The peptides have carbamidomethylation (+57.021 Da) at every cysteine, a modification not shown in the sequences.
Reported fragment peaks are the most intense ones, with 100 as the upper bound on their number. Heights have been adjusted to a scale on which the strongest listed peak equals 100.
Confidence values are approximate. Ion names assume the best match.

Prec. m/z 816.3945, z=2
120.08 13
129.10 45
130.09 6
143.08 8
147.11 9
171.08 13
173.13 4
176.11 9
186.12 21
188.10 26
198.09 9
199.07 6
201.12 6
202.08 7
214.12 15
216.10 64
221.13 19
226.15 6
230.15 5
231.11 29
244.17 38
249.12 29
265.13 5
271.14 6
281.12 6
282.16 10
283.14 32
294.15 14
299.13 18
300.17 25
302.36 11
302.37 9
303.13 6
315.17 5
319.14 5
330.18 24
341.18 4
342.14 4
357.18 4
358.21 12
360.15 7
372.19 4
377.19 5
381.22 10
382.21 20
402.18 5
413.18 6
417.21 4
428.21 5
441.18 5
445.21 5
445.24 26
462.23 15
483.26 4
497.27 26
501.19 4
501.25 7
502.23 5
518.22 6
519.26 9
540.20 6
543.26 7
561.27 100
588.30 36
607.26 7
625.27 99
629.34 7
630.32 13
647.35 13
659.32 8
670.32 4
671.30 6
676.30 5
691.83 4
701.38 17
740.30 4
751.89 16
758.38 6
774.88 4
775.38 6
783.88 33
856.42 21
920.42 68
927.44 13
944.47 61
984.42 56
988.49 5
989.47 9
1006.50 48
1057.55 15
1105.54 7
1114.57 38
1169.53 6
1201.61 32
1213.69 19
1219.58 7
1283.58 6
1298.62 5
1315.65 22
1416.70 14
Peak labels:
  129.10 y1-H2O
  130.09 y1-NH3
  147.11 y1
  188.10 a2
  198.09 b2-H2O
  199.07 b2-NH3
  216.10 b2
  226.15 y2-H2O
  244.17 y2
  299.13 b3-H2O
  303.13 int. TNS
  341.18 y3-NH3
  357.18 int. IQD
  358.21 y3
  372.19 int. NSGI
  413.18 b4-H2O
  428.21 y4-NH3
  445.24 y4
  501.19 b5-NH3
  518.22 b5
  588.30 y5
  670.32 b7-H2O
  671.30 b7-NH3
  701.38 y6
  927.44 y8-NH3
  944.47 y8
  1057.55 y9
  1114.57 y10
  1169.53 b11-H2O
  1201.61 y11
  1298.62 y12-NH3
  1315.65 y12
  1416.70 y13
Top candidate: NTTNSGIQDIE[+14.0157]SNPK
ID confidence: probable
Molecular formula: C66H110N20O28 | Theoretical neutral mass: 1630.7798 Da | Precursor mass error: -3.3 ppm | Explained intensity: 35% | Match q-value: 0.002 | Neutral mass: 1630.774 Da | Order not fixed by the main ion series: N1-T2, Q8-D9

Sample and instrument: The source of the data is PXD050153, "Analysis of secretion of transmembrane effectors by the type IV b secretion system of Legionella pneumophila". The biological material was derived from Legionella pneumophila. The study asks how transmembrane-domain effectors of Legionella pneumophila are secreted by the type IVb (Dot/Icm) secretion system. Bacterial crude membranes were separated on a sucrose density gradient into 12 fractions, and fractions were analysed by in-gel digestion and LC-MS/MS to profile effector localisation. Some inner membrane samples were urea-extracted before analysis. Proteolysis was carried out with trypsin. Spectra were recorded on Q Exactive using HCD fragmentation.